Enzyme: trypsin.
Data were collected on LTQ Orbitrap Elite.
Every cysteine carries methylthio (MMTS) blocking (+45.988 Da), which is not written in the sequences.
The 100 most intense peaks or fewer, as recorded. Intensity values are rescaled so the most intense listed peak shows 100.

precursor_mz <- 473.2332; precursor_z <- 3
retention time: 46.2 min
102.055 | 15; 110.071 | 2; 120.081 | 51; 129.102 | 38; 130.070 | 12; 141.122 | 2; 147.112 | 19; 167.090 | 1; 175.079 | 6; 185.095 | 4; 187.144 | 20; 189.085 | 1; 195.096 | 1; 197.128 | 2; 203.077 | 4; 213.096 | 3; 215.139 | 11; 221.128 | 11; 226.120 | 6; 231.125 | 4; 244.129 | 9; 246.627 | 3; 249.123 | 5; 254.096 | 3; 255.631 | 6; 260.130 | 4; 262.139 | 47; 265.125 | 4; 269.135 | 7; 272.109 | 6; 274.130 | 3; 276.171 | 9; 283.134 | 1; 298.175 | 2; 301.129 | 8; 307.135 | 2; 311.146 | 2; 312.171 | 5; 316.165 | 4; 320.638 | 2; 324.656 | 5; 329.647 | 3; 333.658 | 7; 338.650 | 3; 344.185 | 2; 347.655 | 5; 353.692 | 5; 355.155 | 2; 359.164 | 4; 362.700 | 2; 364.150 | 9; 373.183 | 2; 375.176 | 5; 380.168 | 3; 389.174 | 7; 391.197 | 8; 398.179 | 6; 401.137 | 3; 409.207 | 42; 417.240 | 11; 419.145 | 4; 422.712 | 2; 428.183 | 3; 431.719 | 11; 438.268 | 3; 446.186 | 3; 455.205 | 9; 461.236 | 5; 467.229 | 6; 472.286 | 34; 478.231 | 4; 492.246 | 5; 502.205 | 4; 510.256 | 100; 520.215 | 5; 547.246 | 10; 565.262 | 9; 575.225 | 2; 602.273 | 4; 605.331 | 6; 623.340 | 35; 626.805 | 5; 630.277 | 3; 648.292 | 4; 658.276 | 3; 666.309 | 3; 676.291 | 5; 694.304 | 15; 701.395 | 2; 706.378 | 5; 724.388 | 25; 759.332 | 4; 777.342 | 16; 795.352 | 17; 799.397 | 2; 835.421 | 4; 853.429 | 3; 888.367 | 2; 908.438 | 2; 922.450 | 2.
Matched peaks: none made
Top hit: not identified